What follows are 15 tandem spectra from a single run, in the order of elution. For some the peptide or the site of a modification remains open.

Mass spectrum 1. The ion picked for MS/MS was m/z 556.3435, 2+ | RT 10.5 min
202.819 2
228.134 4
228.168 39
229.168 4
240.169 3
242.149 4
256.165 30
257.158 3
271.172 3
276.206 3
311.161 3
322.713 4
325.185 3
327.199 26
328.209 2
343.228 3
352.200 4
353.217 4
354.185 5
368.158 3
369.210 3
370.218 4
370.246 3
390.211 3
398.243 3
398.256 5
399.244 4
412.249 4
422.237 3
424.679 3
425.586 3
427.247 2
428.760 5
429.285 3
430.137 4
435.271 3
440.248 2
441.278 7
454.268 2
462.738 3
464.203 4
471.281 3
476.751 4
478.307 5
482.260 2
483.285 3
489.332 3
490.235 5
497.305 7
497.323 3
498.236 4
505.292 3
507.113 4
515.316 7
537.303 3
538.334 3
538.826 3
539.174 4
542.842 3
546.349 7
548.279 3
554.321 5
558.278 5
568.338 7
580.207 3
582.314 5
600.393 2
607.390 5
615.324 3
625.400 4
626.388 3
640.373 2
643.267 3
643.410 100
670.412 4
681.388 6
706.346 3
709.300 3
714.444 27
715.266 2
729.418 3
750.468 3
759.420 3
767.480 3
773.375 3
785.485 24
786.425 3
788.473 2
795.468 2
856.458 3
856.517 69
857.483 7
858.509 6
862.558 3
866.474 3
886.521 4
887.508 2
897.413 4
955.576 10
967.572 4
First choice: K(fo)VAAAPGTLKK (confidence 90%)
Chemical formula: C50H90N14O14
Calculated mass: 1110.6761 Da
Order taken from the database: T8-K10
Annotated peaks:
a2: 228.168
int. VAA: 242.149
b2: 256.165
b3: 327.199
b8-NH3(2+): 354.185
int. PGTL: 369.210
b4: 398.243
y9(2+): 428.760
y10(2+): 478.307
b10(2+): 483.285
y4: 489.332
int. PGTLK: 497.305
y5: 546.349
y6-H2O: 625.400
y6-NH3: 626.388
y6: 643.410
y7: 714.444
y8-H2O: 767.480
y8: 785.485
y9: 856.517
y10: 955.576

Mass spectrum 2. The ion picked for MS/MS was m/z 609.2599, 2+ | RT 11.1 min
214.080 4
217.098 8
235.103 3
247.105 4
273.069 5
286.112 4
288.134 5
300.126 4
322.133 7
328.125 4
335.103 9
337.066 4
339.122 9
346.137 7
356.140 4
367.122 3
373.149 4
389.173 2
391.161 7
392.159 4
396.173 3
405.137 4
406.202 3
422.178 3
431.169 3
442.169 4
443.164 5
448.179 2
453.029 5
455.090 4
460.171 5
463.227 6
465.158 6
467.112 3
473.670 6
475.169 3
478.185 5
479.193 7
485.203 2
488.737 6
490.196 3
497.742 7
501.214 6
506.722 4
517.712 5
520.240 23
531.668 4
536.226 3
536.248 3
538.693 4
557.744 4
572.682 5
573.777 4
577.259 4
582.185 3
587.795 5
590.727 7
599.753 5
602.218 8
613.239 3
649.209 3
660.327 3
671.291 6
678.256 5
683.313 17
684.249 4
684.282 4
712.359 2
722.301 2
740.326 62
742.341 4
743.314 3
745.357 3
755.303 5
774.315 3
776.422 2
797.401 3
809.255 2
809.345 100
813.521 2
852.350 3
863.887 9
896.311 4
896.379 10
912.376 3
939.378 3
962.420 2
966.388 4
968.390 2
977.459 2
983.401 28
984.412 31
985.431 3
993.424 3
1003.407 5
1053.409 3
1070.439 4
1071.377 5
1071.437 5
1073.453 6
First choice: FSSSS(-h2o)GYGGGSSR (confidence 85%)
Chemical formula: C50H72N16O20
Calculated mass: 1216.5109 Da
Protein match: Keratin, type I cytoskeletal 9 (KRT9, P35527)
Protein positions: 47-59
Species: Homo sapiens
Order taken from the database: G10-R13
Annotated peaks:
int. SS(-h2o)G: 214.080
b2-H2O: 217.098
b2: 235.103
b3: 322.133
y4-NH3: 389.173
b4-H2O: 391.161
y9-H2O(2+): 396.173
y4: 406.202
b5-H2O: 460.171
y5: 463.227
b5: 478.185
y6: 520.240
y7: 683.313
y8-H2O: 722.301
y8: 740.326
b8: 755.303
y9: 809.345
y10: 896.379
y11-NH3: 966.388
y11: 983.401
y11 isotope: 984.412
y12-NH3: 1053.409
y12: 1070.439
y12 isotope: 1071.437

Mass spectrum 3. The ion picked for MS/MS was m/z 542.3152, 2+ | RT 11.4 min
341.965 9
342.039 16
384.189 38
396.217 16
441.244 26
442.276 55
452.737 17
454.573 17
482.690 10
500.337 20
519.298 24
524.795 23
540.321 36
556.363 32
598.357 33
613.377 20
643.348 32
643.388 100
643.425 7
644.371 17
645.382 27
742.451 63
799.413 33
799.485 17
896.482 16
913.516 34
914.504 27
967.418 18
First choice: GINGVSPK(cam)VR (confidence 70%)
Annotated peaks:
b5: 441.244
y3-NH3: 442.276
y4: 556.363
y5: 643.388
y6: 742.451
y7: 799.485
y8-NH3: 896.482
y8: 913.516

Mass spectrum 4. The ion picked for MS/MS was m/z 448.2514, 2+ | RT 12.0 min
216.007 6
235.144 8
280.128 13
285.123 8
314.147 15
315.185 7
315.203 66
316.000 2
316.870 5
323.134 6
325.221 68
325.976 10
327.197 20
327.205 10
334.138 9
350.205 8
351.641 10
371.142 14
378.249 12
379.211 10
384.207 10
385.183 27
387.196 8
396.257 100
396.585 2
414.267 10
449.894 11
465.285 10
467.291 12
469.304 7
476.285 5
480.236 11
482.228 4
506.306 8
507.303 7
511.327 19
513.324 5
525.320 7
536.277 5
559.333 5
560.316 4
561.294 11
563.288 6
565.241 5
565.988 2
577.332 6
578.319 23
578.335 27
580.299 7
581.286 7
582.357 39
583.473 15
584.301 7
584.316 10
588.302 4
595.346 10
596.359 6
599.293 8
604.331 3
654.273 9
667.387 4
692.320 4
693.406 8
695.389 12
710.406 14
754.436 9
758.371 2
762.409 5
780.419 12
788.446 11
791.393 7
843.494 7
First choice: (cam)-GAQAPVKAP (confidence 60%)
Annotated peaks:
b3: 314.147
y3: 315.203
int. PVK: 325.221
b4: 385.183
y4-H2O: 396.257
y4: 414.267
b5: 482.228
y5: 511.327
b6-H2O: 563.288
y6: 582.357
y7-NH3: 693.406
y7: 710.406

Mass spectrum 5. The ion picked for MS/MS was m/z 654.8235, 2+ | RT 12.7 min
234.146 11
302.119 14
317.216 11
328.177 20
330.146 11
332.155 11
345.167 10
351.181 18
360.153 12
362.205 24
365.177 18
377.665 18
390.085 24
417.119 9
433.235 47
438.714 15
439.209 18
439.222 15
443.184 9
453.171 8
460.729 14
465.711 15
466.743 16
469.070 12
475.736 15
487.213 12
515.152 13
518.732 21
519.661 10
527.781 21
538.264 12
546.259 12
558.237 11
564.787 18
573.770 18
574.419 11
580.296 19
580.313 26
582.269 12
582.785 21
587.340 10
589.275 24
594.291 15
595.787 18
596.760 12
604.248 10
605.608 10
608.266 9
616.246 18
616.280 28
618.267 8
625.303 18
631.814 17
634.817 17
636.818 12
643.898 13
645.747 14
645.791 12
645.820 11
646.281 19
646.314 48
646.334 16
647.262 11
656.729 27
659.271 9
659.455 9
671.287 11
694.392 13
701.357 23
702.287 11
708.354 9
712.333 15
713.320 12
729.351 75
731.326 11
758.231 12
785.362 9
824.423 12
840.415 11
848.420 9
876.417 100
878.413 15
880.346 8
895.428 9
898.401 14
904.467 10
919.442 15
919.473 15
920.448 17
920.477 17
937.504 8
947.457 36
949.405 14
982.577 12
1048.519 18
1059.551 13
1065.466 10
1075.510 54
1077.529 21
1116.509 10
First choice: ASRDE(cam)IFAQSK (confidence 15%) / (cam)-ASRDEIFAQSK (confidence 10%)
Annotated peaks under the best match:
y2: 234.146
y3: 362.205
b6(2+): 365.177
y4: 433.235
b7(2+): 438.714
b8-NH3(2+): 465.711
b9(2+): 538.264
y5: 580.313
b5: 616.280
p-H2O(2+): 645.820
p-NH3(2+): 646.314
a6: 701.357
b6-NH3: 712.333
b6: 729.351
b7: 876.417
b8: 947.457
b9: 1075.510

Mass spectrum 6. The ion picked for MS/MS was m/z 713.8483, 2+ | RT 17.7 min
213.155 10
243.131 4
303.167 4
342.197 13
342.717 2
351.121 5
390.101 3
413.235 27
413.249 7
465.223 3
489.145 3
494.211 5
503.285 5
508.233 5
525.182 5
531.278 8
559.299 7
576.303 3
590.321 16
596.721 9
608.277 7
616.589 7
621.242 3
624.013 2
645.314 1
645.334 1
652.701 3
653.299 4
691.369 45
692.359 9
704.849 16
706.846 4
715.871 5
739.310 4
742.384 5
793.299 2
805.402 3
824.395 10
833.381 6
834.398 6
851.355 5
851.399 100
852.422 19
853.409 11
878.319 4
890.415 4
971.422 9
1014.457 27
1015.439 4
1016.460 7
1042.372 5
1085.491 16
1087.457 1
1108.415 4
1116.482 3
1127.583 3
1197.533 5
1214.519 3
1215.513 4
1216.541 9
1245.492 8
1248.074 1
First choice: VIEAYC(cam)TSAK(fo)TR (confidence 90%)
Chemical formula: C60H99N17O21S
Calculated mass: 1425.6922 Da
Protein match: Rho guanine nucleotide exchange factor 7 (Arhgef7, O55043)
Protein positions: 538-549
Species: Rattus norvegicus
Order taken from the database: V1-I2, A9-R12
Annotated peaks:
b2: 213.155
int. IE: 243.131
b3: 342.197
b4: 413.235
y4: 503.285
b5: 576.303
y5: 590.321
y6: 691.369
p-H2O(2+): 704.849
y7-H2O: 833.381
y7: 851.399
y8: 1014.457
y9: 1085.491
y10-NH3: 1197.533
y10: 1214.519
y10 isotope: 1215.513

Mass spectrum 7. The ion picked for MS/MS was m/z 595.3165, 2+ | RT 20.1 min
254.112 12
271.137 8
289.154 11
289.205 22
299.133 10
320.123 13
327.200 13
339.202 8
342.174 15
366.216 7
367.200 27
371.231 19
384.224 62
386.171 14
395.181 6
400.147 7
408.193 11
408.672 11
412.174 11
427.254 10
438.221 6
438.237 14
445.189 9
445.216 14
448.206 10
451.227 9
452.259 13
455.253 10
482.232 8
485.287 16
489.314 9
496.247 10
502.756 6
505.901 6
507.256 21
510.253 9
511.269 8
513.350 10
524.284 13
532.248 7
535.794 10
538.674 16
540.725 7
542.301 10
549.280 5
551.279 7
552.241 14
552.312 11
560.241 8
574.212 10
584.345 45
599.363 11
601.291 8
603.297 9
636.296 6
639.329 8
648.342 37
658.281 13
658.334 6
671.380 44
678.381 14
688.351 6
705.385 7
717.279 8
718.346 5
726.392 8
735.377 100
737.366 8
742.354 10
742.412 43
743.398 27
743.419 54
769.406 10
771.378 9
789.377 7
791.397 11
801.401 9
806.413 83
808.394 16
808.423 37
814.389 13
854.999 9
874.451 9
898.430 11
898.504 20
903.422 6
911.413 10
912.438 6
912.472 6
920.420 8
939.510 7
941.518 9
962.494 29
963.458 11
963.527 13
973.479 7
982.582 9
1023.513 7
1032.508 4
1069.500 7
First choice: LNK(fo)ASVNM(ox)LR (confidence 90%)
Chemical formula: C49H88N16O16S
Calculated mass: 1188.6285 Da
Order taken from the database: L1-N2, N7-R10
Annotated peaks:
int. NK(fo)A: 342.174
b3-H2O: 366.216
b3-NH3: 367.200
b3: 384.224
b4-NH3: 438.237
b4: 455.253
b5-H2O: 524.284
y4-NH3: 532.248
b5: 542.301
y4: 549.280
y5-CH4SO: 584.345
y5: 648.342
y6-CH4SO: 671.380
y6-NH3: 718.346
y6: 735.377
y7-CH4SO: 742.412
y7-NH3: 789.377
y7: 806.413
y8-CH4SO: 898.504
y8: 962.494

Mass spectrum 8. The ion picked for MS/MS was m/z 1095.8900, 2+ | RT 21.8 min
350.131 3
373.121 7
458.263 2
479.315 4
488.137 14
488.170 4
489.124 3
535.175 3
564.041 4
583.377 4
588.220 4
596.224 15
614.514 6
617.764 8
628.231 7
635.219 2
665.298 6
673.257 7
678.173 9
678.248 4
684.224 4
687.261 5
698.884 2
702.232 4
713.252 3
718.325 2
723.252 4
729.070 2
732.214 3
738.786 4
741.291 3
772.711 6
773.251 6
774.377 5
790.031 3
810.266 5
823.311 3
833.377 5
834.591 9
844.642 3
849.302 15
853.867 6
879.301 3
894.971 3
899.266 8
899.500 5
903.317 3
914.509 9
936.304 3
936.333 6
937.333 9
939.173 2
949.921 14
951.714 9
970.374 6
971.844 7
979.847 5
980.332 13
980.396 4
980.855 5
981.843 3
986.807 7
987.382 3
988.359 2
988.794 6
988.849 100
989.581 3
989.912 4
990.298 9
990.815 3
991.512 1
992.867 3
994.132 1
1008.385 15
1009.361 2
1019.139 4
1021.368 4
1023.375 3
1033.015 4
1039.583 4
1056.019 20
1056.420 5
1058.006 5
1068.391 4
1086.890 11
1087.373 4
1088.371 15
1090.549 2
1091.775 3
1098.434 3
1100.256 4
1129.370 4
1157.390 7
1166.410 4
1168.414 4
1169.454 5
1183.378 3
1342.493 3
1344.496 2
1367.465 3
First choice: DVPC(cam)DDFSSC(cam)PSNNTC(cam)C(cam)R (confidence 90%)
Chemical formula: C83H127N27O35S4
Calculated mass: 2189.7871 Da
Protein match: Progranulin (Grn, P23785)
Protein positions: 360-377
Species: Rattus norvegicus
Order taken from the database: D1-V2, P3-D6, P11-S12, T15-R18
Annotated peaks:
int. DFS: 350.131
int. PC(cam)DD: 488.137
y4: 596.224
y10(2+): 628.231
b6-H2O: 684.224
b6: 702.232
b7: 849.302
b8: 936.333
y16-H2O(2+): 979.847
y16-NH3(2+): 980.332
y16(2+): 988.849
y8: 1008.385
b9: 1023.375
p-H2O(2+): 1086.890
p-NH3(2+): 1087.373
y9: 1168.414
b10: 1183.378
y11: 1342.493
b12: 1367.465

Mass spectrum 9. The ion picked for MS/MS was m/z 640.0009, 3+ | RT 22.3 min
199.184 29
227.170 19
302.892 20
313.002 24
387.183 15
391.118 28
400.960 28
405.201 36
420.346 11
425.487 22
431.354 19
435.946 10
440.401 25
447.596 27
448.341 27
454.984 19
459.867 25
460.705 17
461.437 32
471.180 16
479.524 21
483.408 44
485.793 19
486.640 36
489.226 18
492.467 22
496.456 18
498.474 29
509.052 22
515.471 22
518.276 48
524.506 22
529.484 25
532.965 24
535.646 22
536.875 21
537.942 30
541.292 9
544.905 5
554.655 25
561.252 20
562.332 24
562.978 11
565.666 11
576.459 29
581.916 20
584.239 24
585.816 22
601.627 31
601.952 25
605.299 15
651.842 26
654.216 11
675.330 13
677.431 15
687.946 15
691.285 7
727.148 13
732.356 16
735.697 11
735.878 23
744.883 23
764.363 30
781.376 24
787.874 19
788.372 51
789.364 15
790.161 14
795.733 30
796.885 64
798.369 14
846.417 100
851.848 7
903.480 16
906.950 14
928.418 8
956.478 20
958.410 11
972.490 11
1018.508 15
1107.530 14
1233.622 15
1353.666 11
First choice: IIVEETKSN(deam)GQTVIEEK (confidence 98%)
Chemical formula: C82H140N20O32
Calculated mass: 1916.9943 Da
Protein match: Rho guanine nucleotide exchange factor 7 (Arhgef7, O55043)
Protein positions: 572-588
Species: Rattus norvegicus
Order taken from the database: E5-T6, K7-S8, G10-V13, E15-K17
Annotated peaks:
a2: 199.184
y3-H2O: 387.183
y3: 405.201
y4: 518.276
y13(2+): 732.356
y14-H2O(2+): 787.874
y14-NH3(2+): 788.372
y14(2+): 796.885
y15(2+): 846.417
y8: 903.480
y9: 1018.508
y11: 1233.622

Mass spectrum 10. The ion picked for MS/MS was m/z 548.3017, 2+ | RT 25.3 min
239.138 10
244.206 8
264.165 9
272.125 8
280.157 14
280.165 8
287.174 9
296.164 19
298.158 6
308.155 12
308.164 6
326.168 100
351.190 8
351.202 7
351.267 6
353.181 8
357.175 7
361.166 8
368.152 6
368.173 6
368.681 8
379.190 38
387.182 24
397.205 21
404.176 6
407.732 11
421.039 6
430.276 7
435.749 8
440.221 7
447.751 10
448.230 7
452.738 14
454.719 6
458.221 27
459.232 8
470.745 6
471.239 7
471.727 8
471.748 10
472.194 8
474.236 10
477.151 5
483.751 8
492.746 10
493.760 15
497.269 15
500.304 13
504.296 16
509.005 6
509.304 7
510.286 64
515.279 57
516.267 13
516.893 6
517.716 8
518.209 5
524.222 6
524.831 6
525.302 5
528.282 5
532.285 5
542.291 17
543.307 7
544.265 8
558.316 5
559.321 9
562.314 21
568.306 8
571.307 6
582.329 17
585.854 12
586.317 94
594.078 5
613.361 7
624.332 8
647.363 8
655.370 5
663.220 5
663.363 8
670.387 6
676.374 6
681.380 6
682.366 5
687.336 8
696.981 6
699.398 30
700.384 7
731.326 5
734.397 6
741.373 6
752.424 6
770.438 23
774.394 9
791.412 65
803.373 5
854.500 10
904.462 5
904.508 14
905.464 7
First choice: none found

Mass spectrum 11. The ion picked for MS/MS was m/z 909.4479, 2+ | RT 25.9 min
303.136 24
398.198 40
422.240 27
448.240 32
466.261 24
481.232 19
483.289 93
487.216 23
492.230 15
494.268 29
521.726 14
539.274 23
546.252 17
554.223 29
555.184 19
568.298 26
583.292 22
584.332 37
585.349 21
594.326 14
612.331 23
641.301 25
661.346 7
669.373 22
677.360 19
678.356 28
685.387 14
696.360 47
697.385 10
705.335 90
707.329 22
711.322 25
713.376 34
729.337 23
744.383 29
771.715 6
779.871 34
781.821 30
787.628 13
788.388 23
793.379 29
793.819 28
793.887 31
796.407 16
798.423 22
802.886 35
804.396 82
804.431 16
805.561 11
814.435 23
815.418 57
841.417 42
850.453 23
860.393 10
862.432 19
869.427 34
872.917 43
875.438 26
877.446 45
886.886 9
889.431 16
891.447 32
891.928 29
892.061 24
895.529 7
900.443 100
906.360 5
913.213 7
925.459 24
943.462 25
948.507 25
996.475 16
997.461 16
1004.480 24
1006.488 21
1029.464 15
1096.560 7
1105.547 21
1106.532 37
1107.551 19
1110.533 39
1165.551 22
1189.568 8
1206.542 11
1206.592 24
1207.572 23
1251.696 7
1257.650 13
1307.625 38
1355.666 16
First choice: TLKGE(-h2o)TTTEAVDAATAEK (confidence 20%) / T(-h2o)LKGETTTEAVDAATAEK (confidence 15%)
Annotated peaks under the best match:
int. KGE(-h2o)T: 398.198
y4: 448.240
b5-NH3: 494.268
a6: 584.332
b6-H2O: 594.326
b6: 612.331
a7: 685.387
b7-NH3: 696.360
y7: 705.335
b7: 713.376
y15-H2O(2+): 729.337
y16-H2O(2+): 793.379
y16-NH3(2+): 793.887
b8-H2O: 796.407
y8: 804.396
b8: 814.435
y9: 875.438
p-H2O(2+): 900.443
b9-H2O: 925.459
b9: 943.462
b10-H2O: 996.475
b10-NH3: 997.461
y10: 1004.480
b11-NH3: 1096.560
y11: 1105.547
y12-NH3: 1189.568
y12: 1206.592
y13: 1307.625

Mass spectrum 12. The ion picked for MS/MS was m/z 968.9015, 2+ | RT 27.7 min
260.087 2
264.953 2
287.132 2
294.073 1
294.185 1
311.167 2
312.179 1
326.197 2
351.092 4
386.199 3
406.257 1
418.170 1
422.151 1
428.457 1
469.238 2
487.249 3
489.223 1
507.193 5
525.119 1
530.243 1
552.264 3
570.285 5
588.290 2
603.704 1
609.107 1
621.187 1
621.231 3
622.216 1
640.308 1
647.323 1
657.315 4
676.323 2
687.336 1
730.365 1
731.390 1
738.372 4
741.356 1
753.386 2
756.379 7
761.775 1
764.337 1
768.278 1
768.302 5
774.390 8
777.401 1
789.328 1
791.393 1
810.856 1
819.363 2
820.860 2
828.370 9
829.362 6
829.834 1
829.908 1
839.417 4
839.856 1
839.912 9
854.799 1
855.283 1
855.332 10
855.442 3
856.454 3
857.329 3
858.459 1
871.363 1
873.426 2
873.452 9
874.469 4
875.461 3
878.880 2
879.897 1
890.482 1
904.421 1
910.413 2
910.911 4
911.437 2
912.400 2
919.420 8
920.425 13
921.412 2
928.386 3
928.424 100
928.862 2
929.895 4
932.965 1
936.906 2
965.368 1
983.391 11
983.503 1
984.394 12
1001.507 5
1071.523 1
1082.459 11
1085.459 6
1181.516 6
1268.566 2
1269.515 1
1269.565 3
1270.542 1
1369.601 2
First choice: VTQGT(ph)TSVVQSFNRGDC(cam) picked at isotope +1 (confidence 55%) / VTQGTT(ph)SVVQSFNRGDC(cam) picked at isotope +1 (confidence 20%) / VTQGTTS(ph)VVQSFNRGDC(cam) picked at isotope +1 (confidence 10%)
Annotated peaks under the best match:
int. TQG: 287.132
y2: 294.073
b3-H2O: 311.167
y3: 351.092
b4: 386.199
b5-H3PO4: 469.238
y4: 507.193
b6-H3PO4: 570.285
y5: 621.231
b7-H3PO4: 657.315
b8-H3PO4: 756.379
y6: 768.302
y15-H3PO4(2+): 819.363
y7: 855.332
b9-H3PO4: 855.442
p-H3PO4(2+): 919.420
y8: 983.391
b10-H3PO4: 983.503
y8 isotope: 984.394
y9: 1082.459
y10: 1181.516
y11: 1268.566
y11 isotope: 1269.565
y12: 1369.601

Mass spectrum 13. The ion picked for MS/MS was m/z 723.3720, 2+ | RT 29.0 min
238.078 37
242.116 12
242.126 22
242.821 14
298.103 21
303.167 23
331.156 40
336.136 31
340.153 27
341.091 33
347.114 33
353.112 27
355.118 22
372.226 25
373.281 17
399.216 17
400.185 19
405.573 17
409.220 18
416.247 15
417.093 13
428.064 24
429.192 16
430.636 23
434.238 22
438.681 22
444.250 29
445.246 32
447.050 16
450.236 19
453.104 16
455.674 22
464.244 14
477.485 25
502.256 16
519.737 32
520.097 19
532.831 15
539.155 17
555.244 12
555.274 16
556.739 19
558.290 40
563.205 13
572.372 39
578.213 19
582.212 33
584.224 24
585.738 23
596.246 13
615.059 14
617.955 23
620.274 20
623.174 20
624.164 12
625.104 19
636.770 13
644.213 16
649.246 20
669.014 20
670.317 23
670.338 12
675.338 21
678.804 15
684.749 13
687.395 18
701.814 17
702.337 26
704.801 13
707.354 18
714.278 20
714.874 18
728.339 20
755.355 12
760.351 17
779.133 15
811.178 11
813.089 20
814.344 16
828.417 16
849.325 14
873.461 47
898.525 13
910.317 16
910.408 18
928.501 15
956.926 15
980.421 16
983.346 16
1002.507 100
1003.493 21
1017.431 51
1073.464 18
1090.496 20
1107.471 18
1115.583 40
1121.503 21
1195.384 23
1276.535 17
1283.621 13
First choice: STAALEE(cam)DAQILK (confidence 75%)
Annotated peaks:
b3-H2O: 242.116
b4: 331.156
y3: 373.281
a5: 416.247
int. LEE(cam): 429.192
b5: 444.250
b6-H2O: 555.274
y9(2+): 558.290
y5: 572.372
y6: 687.395
p-NH3(2+): 714.874
y7: 873.461
y8: 1002.507
b10: 1073.464
y9: 1115.583

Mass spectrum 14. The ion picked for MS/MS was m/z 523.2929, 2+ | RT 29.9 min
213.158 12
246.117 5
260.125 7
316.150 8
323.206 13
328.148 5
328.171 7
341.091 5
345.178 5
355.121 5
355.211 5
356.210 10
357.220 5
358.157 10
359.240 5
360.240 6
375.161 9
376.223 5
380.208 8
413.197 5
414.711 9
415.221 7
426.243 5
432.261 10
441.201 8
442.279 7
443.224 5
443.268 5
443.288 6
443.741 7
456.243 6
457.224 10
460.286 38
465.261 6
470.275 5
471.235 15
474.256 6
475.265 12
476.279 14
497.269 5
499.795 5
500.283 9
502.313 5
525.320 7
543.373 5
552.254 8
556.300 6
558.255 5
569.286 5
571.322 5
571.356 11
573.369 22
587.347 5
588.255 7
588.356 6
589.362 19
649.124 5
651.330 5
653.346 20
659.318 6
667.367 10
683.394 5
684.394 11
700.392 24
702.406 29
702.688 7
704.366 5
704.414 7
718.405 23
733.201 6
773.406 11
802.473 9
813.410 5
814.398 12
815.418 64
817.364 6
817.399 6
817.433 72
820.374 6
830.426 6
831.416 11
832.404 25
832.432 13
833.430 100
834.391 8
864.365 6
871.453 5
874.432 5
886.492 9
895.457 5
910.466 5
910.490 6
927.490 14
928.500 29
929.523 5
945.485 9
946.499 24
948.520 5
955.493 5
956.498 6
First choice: VLDELT(fo)LSK (confidence 50%) / VLDELTLS(fo)K (confidence 35%)
Protein match: Keratin, type I cytoskeletal 10 (Krt10, Q6IFW6)
Protein positions: 257-265
Species: Rattus norvegicus
Annotated peaks under the best match:
b2: 213.158
b4: 457.224
y4: 476.279
y5-H2O: 571.356
y5: 589.362
y6-H2O: 700.392
y6: 718.405
y7-H2O: 815.418
y7: 833.430
y8-H2O: 928.500
y8: 946.499

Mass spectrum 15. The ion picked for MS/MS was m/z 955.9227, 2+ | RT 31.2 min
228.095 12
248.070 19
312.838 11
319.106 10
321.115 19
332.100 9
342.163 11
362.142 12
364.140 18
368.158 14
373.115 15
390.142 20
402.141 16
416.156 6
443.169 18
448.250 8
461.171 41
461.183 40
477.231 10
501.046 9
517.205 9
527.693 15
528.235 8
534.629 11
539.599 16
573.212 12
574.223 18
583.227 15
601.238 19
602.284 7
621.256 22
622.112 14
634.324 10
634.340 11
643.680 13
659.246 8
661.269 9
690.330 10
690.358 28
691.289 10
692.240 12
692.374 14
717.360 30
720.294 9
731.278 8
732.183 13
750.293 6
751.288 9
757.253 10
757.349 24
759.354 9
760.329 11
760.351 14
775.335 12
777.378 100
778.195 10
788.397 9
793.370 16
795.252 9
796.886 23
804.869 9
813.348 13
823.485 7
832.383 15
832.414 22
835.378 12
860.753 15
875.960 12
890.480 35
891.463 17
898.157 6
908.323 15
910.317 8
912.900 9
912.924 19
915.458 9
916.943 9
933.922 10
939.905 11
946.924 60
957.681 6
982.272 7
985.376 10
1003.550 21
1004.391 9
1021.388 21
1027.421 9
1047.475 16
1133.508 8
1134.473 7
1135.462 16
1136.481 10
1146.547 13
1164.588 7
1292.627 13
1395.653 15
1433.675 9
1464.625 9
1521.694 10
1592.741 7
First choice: SC(cam)AAAGTEC(cam)LISGWGNTK(fo) (confidence 90%)
Chemical formula: C78H123N23O29S2
Calculated mass: 1909.8298 Da
Protein match: Trypsin (P00761)
Protein positions: 116-133
Species: Sus scrofa
Order taken from the database: S1-C2, G6-C9, G13-W14, G15-K18
Annotated peaks:
b2: 248.070
b3: 319.106
b4: 390.142
b5-H2O: 443.169
b5: 461.183
b7-H2O: 601.238
y6: 690.330
y7-H2O: 759.354
y7-NH3: 760.329
y15(2+): 796.886
y16(2+): 832.383
b9: 908.323
p-H2O(2+): 946.924
b10: 1021.388
b11: 1134.473
y10-NH3: 1146.547
b14: 1464.625
y14: 1521.694
y15: 1592.741

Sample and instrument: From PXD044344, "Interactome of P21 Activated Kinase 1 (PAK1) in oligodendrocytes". Organism: Rattus norvegicus. Recorded for this sample: material: primary oligodendrocyte culture cells; treatment: anti-PAK1 immunoprecipitation; time: 4 days in vitro; extract: PAK1 immunoprecipitate, in-gel trypsin digest. Proteins were digested with trypsin. Instrument | timsTOF Pro.